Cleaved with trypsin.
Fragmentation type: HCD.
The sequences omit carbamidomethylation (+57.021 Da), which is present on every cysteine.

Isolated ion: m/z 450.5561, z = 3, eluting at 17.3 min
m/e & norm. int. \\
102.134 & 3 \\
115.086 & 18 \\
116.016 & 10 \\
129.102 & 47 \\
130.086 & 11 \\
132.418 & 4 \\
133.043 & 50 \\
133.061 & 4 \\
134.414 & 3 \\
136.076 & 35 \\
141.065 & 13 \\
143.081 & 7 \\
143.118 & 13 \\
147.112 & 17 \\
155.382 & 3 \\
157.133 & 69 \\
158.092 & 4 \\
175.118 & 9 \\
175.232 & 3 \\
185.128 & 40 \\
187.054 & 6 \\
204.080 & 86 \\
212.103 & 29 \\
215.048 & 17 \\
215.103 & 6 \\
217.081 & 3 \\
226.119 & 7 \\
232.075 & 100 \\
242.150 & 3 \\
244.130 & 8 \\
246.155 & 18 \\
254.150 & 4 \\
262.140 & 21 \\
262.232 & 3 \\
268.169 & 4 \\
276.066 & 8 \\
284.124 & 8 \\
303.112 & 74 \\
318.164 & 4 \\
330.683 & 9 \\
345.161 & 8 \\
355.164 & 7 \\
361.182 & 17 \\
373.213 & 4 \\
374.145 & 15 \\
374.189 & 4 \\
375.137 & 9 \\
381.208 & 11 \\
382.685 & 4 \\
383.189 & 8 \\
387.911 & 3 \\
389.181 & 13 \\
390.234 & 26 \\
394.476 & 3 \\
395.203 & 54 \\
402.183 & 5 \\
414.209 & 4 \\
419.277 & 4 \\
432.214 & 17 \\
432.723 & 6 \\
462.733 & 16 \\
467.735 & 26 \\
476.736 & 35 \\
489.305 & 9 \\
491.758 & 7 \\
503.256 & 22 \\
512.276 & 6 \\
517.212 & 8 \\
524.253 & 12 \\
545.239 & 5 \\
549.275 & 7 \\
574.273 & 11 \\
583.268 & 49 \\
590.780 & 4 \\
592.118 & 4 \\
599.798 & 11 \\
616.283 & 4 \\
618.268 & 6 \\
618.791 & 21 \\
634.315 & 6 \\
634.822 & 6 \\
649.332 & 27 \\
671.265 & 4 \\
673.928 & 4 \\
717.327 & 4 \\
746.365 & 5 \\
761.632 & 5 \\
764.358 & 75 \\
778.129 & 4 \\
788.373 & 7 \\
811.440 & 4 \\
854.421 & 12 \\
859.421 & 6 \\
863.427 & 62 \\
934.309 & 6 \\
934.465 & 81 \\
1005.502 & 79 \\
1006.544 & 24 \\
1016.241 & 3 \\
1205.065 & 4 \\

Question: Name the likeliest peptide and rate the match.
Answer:
  IACAAVDCVKDK (prob. 0.99)

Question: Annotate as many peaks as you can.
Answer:
232.075 → int AC
204.080 → int AC-CO
934.465 → y8
1005.502 → y9
764.358 → y6
303.112 → int ACA
157.133 → a2
863.427 → y7
133.043 → immonium C(cam)
583.268 → y10++
129.102 → y1-H2O
185.128 → b2
649.332 → y5
467.735 → y8++
390.234 → y3
503.256 → y9++
618.791 → y11++
262.140 → y2
115.086 → int AA-CO
147.112 → y1
432.214 → y7++
389.181 → y10+++
130.086 → y1-NH3
489.305 → y4
345.161 → b3
276.066 → int DC
244.130 → y2-H2O
143.081 → int AA
215.103 → int VD
402.183 → int CAAV
373.213 → y3-NH3
382.685 → y6++
242.150 → int AAV